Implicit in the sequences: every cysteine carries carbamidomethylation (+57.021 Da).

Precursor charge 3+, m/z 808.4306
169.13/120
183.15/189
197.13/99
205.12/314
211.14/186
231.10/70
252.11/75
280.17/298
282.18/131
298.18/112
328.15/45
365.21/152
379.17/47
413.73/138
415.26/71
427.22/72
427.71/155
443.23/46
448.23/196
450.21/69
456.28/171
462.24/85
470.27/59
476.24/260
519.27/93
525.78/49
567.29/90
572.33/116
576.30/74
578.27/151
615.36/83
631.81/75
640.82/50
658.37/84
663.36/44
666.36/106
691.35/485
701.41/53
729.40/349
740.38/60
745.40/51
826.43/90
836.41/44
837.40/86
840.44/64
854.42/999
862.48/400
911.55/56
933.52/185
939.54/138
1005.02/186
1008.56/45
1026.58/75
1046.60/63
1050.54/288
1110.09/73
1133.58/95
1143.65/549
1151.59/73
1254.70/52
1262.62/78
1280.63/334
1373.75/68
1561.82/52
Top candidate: NPTHQIYPVTQ[Deamidated]PLAPVHNPISV
Confidence: high
Mods: deamidation on Q11
Theoretical neutral mass: 2422.2645 Da
Bond coverage: 14 of 21
Protein: Beta-casein (CSN2, P05814)
Position in protein: 205-226
Taxon: Homo sapiens
Measured neutral mass: 2422.270 Da
Residues the ladder does not order: N1-H4, P15-V16, H17-N18, P19-I20, S21-V22
Fragment matches:
169.13  PV-CO internal
183.15  PL-CO internal
197.13  PV internal
205.12  y2
211.14  PL internal
231.10  TQ[Deamidated] internal
252.11  HN internal
280.17  PVT-H2O internal
282.18  PLA internal
298.18  PVT internal
328.15  TQ[Deamidated]P internal
415.26  y4
427.22  PVTQ[Deamidated] internal
427.71  b7 2+
448.23  PVHN internal
450.21  b4
462.24  HNPI internal
476.24  b8 2+
525.78  b9 2+
567.29  b10-H2O 2+
572.33  y11 2+
576.30  b10 2+
578.27  b5
615.36  PLAPVH internal
631.81  b11-H2O 2+
640.82  b11 2+
658.37  PVHNPI internal
663.36  a6
666.36  y6
691.35  b6
740.38  PTHQIY internal
836.41  b7-H2O
837.40  b7-NH3
854.42  b7
862.48  y8
933.52  y9
1005.02  b18 2+
1046.60  y10
1050.54  b9
1110.09  b20 2+
1133.58  b10-H2O
1143.65  y11
1151.59  b10
1262.62  b11-H2O
1280.63  b11
1373.75  y13
1561.82  b14

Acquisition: Sample species: Homo sapiens. Sample conditions: material: breast milk. The fragments were produced by HCD.